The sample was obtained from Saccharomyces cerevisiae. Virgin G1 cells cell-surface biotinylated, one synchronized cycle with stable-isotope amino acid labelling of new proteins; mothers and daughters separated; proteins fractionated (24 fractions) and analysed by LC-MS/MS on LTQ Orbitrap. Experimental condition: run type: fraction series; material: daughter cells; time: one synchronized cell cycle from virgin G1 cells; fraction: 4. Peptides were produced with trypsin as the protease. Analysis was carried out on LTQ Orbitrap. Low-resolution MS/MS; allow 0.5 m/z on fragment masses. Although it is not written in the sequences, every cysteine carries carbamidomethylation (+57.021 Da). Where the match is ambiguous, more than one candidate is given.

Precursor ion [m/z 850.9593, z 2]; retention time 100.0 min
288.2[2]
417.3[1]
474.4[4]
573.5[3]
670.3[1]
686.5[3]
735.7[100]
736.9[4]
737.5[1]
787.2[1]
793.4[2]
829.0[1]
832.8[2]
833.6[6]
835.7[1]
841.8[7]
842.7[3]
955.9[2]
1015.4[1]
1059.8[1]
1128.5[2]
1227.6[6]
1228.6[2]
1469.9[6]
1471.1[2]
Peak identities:
y2	288.2
y3	417.3
y4	474.4
y5	573.5
y6	686.5
y13(2+)	735.7
y7	833.6
parent-H2O(2+)	841.8
b11	1227.6
b11 13C	1228.6
y13	1469.9
y13 13C	1471.1
Sequence: ACPPSELLFLVGEIR (99%)
Modifications: only the fixed ones
Formula: C77H125N19O22S
Monoisotopic mass: 1699.8967 Da
Error: +4.3 ppm
Backbone bonds with an ion: 7 of 14
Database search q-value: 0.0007
Taxon: Saccharomyces cerevisiae
Neutral mass: 1699.904 Da
Order not shown by the fragments: A1-C2, P3-L8, I14-R15